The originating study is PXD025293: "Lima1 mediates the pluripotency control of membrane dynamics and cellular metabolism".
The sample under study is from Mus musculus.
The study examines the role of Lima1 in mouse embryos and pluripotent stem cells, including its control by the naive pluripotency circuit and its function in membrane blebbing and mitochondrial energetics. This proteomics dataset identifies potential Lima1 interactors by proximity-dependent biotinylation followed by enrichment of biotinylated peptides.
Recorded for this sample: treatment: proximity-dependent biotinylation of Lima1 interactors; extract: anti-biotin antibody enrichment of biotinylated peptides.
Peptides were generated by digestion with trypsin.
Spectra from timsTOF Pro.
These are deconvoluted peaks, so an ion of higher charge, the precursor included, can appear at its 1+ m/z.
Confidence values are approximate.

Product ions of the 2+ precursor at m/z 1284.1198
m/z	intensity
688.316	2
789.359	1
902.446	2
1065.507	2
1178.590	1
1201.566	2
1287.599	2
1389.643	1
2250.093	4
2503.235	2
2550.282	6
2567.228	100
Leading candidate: IGM(+15.99)PC(+57.02)LTLYLTSPSESLGAGSDGPK
Match confidence: fairly confident
Mods: oxidation on M3 and carbamidomethylation on C5; Formula: C110H179N27O39S2; Theoretical neutral mass: 2566.2295 Da; Matched intensity: 92%; Cleavages seen: 7 of 24; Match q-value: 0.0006; Source protein: LINE-1 type transposase domain-containing protein 1 (L1td1, Q587J6); Location: 463-487; Order not fixed by the main ion series: I1-M3, P4-L6, T11-S12, P13-K25
Fragment assignments:
  688.32 b_6
  789.36 b_7
  902.45 b_8
  1065.51 b_9
  1178.59 b_10
  1201.57 y_13
  1389.64 y_15
  2250.09 y_22
  2567.23 precursor